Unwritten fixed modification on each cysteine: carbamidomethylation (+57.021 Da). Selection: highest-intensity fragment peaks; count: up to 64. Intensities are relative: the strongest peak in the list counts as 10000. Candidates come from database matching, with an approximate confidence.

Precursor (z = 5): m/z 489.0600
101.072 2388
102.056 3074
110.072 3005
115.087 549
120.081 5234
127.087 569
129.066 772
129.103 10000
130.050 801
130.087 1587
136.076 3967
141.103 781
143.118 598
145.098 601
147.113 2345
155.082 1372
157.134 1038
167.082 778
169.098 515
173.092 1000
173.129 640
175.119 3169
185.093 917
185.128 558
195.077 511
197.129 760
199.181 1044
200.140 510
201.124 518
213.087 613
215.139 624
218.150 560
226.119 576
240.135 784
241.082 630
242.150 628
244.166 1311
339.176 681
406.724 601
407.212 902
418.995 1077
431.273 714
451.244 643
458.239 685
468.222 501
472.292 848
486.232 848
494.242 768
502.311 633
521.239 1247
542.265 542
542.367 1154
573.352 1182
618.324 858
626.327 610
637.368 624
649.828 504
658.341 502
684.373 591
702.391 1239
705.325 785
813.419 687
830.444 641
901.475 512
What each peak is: 175.119 -> y1 +R, 431.273 -> y3 +QK, 502.311 -> y4 +A, 573.352 -> y5 +A, 702.391 -> y6 +E, 830.444 -> y7 +Q, 451.244 -> y8++ +A, 486.232 -> b4, 649.828 -> b11++, 684.373 -> y6-H2O, 813.419 -> y7-NH3, 406.724 -> y7-H2O++, 407.212 -> y7-NH3++, 339.176 -> b3-H2O, 468.222 -> b4-H2O, 102.056 -> a1, 458.239 -> a4, 101.072 -> Imm-Q
Peptide candidates:
1. ERAEQESARQLQLAQEAAQKR isolated at M+1 [90%]
Mods: none | Intensity explained: 26% | Bonds covered: 9 of 20 | Source protein: Plectin (PLEC, Q15149) | Position in protein: 2163-2183 | Protein's organism: Homo sapiens | Observed mass: 2440.264 Da (M+1 peak)

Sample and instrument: Sampled organism(s): Homo sapiens. Conditions of this sample: material: peripheral blood mononuclear cells; treatment: untreated control; extract: nuclear proteins; method: Q Exactive LC-MS/MS. The proteins were cleaved with trypsin. Precursor fragmentation: HCD.